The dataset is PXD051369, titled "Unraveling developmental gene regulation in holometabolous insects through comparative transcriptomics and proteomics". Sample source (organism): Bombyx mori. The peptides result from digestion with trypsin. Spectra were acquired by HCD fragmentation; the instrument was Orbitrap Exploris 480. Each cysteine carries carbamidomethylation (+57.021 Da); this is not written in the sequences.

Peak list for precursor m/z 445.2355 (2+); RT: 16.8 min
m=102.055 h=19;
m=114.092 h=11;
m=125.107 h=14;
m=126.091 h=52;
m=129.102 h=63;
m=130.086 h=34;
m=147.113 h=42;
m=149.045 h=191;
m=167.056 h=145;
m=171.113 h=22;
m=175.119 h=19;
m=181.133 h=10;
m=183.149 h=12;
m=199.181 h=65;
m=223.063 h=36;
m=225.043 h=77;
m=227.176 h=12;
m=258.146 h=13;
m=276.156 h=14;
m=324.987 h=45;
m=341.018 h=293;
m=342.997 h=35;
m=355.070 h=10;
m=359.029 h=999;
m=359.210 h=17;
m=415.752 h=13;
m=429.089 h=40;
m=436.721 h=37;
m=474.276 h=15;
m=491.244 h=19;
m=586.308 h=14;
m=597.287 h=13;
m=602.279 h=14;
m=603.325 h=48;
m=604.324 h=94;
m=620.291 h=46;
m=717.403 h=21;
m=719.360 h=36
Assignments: {"imm(E)": 102.055, "y(1)-H2O": 129.102, "y(1)-NH3": 130.086, "y(1)": 147.113, "b(1)": 171.113, "y(2)-H2O": 258.146, "y(2)": 276.156, "p-NH3++": 436.721, "y(5)": 491.244, "b(6)-NH3": 597.287, "y(6)-H2O": 602.279, "y(6)": 620.291, "y(7)": 719.360}
Peptide candidates:
1. [Acetyl]-KVESGAEK (35%)